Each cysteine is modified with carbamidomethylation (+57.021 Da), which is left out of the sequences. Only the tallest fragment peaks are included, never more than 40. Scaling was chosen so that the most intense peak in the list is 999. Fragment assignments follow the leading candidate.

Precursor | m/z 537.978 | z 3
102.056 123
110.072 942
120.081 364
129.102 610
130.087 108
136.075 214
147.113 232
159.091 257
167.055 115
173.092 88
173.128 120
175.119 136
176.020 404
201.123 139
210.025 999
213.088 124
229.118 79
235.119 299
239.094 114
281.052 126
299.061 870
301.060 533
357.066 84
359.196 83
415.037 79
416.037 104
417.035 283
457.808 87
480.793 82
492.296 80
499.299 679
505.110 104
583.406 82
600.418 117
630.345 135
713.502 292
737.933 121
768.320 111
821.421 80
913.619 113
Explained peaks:
mz,ion
147.113,y1 +K
600.418,y5
713.502,y6 +L
913.619,y8 +SL
737.933,y13²⁺
235.119,b2 +HP
129.102,y1-H2O
130.087,y1-NH3
201.123,y2-NH3
110.072,imm. H
136.075,imm. Y
First choice: HPDYSVSLLLRLAK (probable, 90%)
Monoisotopic mass: 1610.9144 Da; Explained intensity: 33%; Bond coverage: 6 of 13; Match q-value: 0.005; From protein: Albumin (Alb, P07724); Protein positions: 362-375; Protein's organism: Mus musculus

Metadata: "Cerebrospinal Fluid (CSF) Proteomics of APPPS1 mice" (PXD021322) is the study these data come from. The specimen is from Mus musculus. The sample: material: cerebrospinal fluid; time: adult. Enzyme used for proteolysis: trypsin. The mass spectrometer used was Q Exactive, with HCD as the fragmentation method.